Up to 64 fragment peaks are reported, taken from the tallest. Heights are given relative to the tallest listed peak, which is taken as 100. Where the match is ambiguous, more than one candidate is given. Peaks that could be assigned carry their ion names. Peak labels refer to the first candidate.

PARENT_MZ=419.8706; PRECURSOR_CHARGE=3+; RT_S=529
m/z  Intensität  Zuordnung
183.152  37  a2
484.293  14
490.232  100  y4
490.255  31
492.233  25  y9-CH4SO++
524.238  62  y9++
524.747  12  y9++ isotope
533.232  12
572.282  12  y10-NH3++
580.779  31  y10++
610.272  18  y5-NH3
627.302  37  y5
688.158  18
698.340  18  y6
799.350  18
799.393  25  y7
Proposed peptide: PITM[Oxidation]TAHSNNR
Confidence in the match: confident, 99%
Calculated mass: 1256.5932 Da
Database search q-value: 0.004

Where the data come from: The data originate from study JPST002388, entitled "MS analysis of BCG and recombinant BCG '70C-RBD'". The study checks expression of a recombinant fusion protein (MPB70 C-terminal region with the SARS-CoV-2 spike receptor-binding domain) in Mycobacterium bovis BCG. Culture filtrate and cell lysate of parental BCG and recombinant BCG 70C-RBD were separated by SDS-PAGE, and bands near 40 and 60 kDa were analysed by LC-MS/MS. Sample conditions: organism: Mycobacterium bovis BCG; medium: Sauton medium; extract: SDS-PAGE gel band, in-gel trypsin digest. Digestion of the proteins employed trypsin. Run on TripleTOF 5600.